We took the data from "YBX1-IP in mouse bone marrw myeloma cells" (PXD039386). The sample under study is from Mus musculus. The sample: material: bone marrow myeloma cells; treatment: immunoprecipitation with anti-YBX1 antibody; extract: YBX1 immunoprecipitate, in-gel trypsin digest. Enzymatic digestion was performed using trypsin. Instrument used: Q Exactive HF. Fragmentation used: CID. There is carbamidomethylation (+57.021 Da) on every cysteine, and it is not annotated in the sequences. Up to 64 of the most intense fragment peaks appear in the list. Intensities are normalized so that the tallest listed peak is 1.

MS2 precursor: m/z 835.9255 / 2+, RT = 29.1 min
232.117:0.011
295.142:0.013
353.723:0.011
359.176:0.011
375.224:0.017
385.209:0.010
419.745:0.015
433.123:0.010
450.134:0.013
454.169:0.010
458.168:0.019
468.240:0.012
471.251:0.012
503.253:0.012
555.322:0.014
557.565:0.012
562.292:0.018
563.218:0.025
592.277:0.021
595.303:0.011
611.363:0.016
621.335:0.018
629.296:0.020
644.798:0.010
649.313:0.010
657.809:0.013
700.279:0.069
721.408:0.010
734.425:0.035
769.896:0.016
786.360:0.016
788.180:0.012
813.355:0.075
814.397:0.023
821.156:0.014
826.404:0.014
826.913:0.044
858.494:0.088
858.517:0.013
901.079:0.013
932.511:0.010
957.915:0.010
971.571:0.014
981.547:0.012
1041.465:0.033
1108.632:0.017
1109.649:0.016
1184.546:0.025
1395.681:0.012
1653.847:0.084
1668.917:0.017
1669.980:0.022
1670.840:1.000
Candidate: SSCDLHILDAAIVEK
Conf.: 99%
PTMs: only the fixed ones | Elemental formula: C71H119N19O25S | Calculated mass: 1669.8345 Da | Precursor error: +1.2 ppm | Cleavages seen: 8 of 14 | From protein: 5'-3' exoribonuclease 1 (Xrn1, P97789) | Protein positions: 1045-1059 | Species: Mus musculus | Observed mass: 1669.836 Da
Marked peaks:
| m/z | ion |
|---|---|
| 375.22 | y3+ |
| 450.13 | b4+ |
| 563.22 | b5+ |
| 592.28 | b11++ |
| 611.36 | y11++ |
| 700.28 | b6+ |
| 813.36 | b7+ |
| 826.91 | precursor-H2O++ |
| 858.49 | y8+ |
| 971.57 | y9+ |
| 1041.47 | b9+ |
| 1108.63 | y10+ |
| 1395.68 | b13+ |
| 1670.84 | precursor+ |